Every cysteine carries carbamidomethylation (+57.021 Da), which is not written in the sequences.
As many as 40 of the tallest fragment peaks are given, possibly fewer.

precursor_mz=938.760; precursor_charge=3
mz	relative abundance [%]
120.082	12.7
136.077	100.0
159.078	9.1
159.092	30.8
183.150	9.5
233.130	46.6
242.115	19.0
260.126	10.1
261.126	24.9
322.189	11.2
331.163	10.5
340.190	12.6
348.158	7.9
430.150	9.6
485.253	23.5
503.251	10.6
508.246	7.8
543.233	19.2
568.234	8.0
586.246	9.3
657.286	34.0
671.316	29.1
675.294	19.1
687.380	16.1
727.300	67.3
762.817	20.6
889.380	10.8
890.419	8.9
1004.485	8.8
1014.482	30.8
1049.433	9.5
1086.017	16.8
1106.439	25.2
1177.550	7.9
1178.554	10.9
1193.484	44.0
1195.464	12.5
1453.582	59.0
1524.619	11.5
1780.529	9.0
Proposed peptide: SATASDAAPLQ(+0.98)YLAPYSGCSMGEYFR
Confidence in the match: high
Could also be: none found
Mods: deamidation on Q11
Explained intensity: 81%
Bonds covered: 15 of 25
From protein: ATP synthase F(1) complex subunit alpha, mitochondrial (ATP5F1A, P25705)
Location: 276-301
Observed mass: 2813.258 Da
Labelled peaks: 322.189: y2, 485.253: y3, 671.316: y5, 889.380: y7, 1049.433: y8, 1106.439: y9, 1193.484: y10, 1453.582: y12, 727.300: y12(2+), 1524.619: y13, 762.817: y13(2+), 159.078: b2, 260.126: b3, 331.163: b4, 675.294: b8, 1014.482: b11, 1177.550: b12, 242.115: b3-H2O, 586.246: b7-H2O, 657.286: b8-H2O, 233.130: internal PY-CO, 261.126: internal PY, 340.190: internal PLQ(+0.98), 348.158: internal PYS, 503.251: internal PLQ(+0.98)Y, 120.082: immonium F, 136.077: immonium Y, 1178.554: b12 iso1

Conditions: The sample analysed here came from Homo sapiens. Sample conditions: method: Q Exactive, LC-MS/MS. Fragmentation method: HCD.